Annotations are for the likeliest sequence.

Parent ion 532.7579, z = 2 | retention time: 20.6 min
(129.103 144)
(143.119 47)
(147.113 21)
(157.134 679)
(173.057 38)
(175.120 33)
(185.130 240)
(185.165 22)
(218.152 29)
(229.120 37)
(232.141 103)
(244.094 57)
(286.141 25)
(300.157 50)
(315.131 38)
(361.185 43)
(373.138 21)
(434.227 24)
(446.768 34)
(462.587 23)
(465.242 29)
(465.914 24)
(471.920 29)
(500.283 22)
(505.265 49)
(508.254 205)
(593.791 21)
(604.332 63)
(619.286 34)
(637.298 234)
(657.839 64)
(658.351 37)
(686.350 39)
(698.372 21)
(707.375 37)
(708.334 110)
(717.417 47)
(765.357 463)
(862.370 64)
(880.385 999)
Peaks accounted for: {"175.120": "y1", "232.141": "y2", "361.185": "y3", "508.254": "y4", "637.298": "y5", "708.334": "y6", "765.357": "y7", "880.385": "y8", "185.130": "b2", "300.157": "b3", "619.286": "y5-H2O", "862.370": "y8-H2O", "157.134": "a2", "173.057": "internal DG", "229.120": "internal LD", "244.094": "internal DGA", "286.141": "internal LDG", "373.138": "internal DGAE"}
Call: ALDGAEFEGR
ID confidence: almost certain
Modified residues: none; Elemental formula: C45H69N13O17; Calculated mass: 1063.4934 Da; Precursor error: +7.3 ppm; Matched intensity: 80%; Protein: RNA-binding protein (C3Y92_04425, A0A4P6HHP0); Protein positions: 63-72; Observed mass: 1063.501 Da; Order not fixed by the main ion series: A1-L2

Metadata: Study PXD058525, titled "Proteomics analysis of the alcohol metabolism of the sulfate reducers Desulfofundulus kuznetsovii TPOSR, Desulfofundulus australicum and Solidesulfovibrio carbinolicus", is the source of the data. Mid-exponential cells pelleted, sonicated, reduced (DTT), urea-denatured, acrylamide-alkylated, protein aggregation capture on magnetic beads, on-bead trypsin digestion, C8 cleanup; label-free nLC-MS/MS on Orbitrap Exploris 480. Experimental condition: material: cells; genotype: wild type; treatment: electron donor: methanol; dose: 20 mM; medium: sulfate basal medium with cobalt and vitamin B12; time: mid-exponential phase. enzyme=trypsin. Instrument used: Orbitrap Exploris 480. Fragmentation used: HCD.